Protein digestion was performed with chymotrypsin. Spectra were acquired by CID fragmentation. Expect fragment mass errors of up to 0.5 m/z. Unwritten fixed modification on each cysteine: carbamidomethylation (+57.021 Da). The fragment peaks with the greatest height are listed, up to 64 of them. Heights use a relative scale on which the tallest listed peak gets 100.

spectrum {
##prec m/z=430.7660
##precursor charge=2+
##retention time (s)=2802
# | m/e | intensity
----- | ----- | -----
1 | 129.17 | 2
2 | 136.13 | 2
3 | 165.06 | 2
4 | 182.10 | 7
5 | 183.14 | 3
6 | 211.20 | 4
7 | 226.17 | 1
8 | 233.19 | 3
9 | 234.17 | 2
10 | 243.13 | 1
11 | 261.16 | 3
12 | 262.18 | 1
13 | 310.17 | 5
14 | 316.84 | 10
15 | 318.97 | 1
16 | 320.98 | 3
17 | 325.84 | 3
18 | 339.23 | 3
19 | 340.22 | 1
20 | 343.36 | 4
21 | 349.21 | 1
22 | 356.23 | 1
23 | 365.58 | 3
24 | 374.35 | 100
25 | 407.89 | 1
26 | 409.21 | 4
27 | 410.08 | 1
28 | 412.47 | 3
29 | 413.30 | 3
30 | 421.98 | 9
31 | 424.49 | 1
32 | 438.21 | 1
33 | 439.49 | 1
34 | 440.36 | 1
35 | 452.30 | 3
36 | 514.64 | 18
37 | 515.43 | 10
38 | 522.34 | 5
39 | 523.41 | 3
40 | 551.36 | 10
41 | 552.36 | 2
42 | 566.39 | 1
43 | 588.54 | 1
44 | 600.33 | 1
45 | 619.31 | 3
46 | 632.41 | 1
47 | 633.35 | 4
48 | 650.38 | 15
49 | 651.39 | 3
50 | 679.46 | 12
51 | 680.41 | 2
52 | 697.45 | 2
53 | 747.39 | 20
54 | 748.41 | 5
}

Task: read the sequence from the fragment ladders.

For the precursor at m/z 430.7660 in charge state 2+, the neutral mass is 859.517 Da.

Stepping through the y ions from the C-terminus, beginning from water plus a proton (19.018):
y1 182.10: +163.08 = Y
y2 310.17: +128.07 = K/Q
y3 409.21: +99.04 = V
y4 522.34: +113.13 = L/I
y5 650.38: +128.04 = K/Q
y6 747.39: +97.01 = P
From the final y ion to the full peptide (MH+): 113.13 = L/I

b series, N-terminal end first, starting from the mass of a proton (1.007):
b2 211.20: +210.19 = a gap that fits L/I + P (order open)
b3 339.23: +128.03 = K/Q
b4 452.30: +113.07 = L/I
b5 551.36: +99.06 = V
b6 679.46: +128.10 = K/Q
Remaining mass between the last b ion and MH+ - H2O: 163.05 = Y

The match is IPQIVKY (calculated mass 859.517 Da). Note that the steps do not separate L from I or K from Q.

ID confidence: very strong
Ions assigned: 374.35 y6 2+; 747.39 y6; 650.38 y5; 679.46 b6; 551.36 b5; 421.98 precursor-H2O 2+; 182.10 y1; 522.34 y4; 310.17 y2; 748.41 y6 M+1; 409.21 y3; 211.20 b2; 633.35 y5-NH3; 325.84 y5 2+; 651.39 y5 M+1; 452.30 b4; 339.23 b3; 165.06 y1-NH3; 680.41 b6 M+1; 552.36 b5 M+1; 410.08 y3 M+1